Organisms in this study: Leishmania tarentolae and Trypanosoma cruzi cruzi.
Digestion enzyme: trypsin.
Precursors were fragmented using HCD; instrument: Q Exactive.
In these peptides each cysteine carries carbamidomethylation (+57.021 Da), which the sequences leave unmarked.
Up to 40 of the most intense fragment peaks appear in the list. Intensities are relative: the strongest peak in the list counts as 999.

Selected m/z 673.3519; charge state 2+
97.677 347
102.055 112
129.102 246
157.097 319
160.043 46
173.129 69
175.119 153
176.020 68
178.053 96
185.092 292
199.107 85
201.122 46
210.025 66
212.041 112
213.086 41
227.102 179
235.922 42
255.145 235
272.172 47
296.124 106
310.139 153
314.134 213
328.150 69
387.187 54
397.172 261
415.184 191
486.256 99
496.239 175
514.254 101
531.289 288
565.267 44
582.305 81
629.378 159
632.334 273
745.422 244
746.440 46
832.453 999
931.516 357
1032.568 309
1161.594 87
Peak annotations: {"175.119": "y_1 +R", "531.289": "y_5", "632.334": "y_6 +T", "745.422": "y_7 +I", "832.453": "y_8 +S", "931.516": "y_9 +V", "1032.568": "y_10 +T", "1161.594": "y_11 +E", "185.092": "b_2 +SP", "314.134": "b_3 +E", "415.184": "b_4 +T", "514.254": "b_5 +V", "296.124": "b_3-H2O", "397.172": "b_4-H2O", "496.239": "b_5-H2O", "157.097": "a_2", "387.187": "a_4", "486.256": "a_5", "173.129": "int(TV-CO)", "199.107": "int(TP)", "201.122": "int(TV)", "227.102": "int(PE)", "310.139": "int(PET-H2O)", "328.150": "int(PET)", "102.055": "E immonium"}
Leading candidate: SPETVSITPGTTR - firm, 99%
Theoretical neutral mass: 1344.6885 Da | Matched intensity: 76% | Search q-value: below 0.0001 | Protein: G domain-containing protein (LtaPh_3551800, A0A640KTU8) | Position in protein: 201-213 | Protein's organism: Leishmania tarentolae | Neutral mass: 1344.689 Da